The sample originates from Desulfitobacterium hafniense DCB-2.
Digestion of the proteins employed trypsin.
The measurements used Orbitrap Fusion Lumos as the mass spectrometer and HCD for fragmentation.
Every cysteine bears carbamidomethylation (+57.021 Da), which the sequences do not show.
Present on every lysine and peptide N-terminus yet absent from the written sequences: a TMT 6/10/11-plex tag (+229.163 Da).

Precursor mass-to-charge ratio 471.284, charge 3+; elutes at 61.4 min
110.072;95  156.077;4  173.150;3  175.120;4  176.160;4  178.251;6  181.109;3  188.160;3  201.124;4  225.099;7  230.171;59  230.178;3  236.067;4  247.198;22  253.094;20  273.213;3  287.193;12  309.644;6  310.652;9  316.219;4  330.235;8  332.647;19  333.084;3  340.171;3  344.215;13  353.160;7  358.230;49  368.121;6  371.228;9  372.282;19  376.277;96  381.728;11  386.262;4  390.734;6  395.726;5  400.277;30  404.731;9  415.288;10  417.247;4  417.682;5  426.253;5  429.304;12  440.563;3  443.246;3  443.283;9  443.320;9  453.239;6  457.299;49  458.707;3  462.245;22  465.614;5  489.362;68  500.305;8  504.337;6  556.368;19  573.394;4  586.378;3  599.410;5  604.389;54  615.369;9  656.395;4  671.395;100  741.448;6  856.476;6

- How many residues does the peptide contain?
  It has 8 residues.

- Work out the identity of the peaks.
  {"376.277": "y1 +K", "489.362": "y2 +L", "604.389": "y3 +D", "741.448": "y4 +H", "371.228": "y4(2+)", "856.476": "y5 +D", "358.230": "b1 +Q", "457.299": "b2 +V", "556.368": "b3 +V", "671.395": "b4 +D", "404.731": "b5(2+) +H", "462.245": "b6(2+) +D", "586.378": "y3-H2O", "395.726": "b5-H2O(2+)", "453.239": "b6-H2O(2+)", "330.235": "a1", "429.304": "a2", "225.099": "DH-CO internal", "253.094": "DH internal", "368.121": "DHD internal", "110.072": "immonium H", "230.171": "intact tag"}

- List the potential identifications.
  QVVDHDLK
Certainty: very strong, 99%